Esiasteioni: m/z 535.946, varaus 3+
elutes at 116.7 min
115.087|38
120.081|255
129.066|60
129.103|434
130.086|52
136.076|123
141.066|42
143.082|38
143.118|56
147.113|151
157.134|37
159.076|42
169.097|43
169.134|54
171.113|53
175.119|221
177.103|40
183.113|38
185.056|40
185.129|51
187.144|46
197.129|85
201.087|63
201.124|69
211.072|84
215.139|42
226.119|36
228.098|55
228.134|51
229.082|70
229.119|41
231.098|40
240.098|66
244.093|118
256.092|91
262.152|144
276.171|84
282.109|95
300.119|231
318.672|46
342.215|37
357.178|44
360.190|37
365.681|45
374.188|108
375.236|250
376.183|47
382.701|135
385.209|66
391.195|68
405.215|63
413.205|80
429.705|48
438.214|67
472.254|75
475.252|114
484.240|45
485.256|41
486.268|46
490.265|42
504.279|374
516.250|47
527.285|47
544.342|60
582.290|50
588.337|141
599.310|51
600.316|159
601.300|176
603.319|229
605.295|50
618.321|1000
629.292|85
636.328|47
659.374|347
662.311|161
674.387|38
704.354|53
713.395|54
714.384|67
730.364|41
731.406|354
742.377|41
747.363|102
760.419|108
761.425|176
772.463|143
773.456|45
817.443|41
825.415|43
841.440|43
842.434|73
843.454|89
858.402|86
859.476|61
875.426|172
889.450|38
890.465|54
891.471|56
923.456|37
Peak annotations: 175.119 y1 | 262.152 y2 | 375.236 y3 | 618.321 y5 | 731.406 y6 | 276.171 b2 | 405.215 b3 | 504.279 b4 | 747.363 b6 | 374.188 b6^2+ | 875.426 b7 | 438.214 b7^2+ | 600.316 y5-H2O | 713.395 y6-H2O | 714.384 y6-NH3 | 842.434 y7-NH3 | 485.256 y8-H2O^2+ | 486.268 b4-H2O | 601.300 b5-H2O | 858.402 b7-NH3 | 429.705 b7-NH3^2+ | 183.113 internal LS-H2O | 201.124 internal LS | 228.134 internal LN | 229.119 internal EV | 244.093 internal DQ | 357.178 internal LNE | 120.081 F immonium
Sequence: FKEVDQQLNELSR (high)
Modifications: none; Chemical formula: C69H112N20O24; Theoretical neutral mass: 1604.8158 Da; Share of listed intensity explained: 43%; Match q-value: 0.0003; Observed mass: 1604.816 Da; Order not shown by the fragments: F1-K2, D5-Q6, N9-E10

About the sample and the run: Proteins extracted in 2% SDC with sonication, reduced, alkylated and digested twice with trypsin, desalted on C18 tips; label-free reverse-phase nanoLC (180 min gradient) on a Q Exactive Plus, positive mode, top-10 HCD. The sample: organism: Synechococcus; treatment: cyanophage infection. The digestion used trypsin. Fragmentation was done with HCD.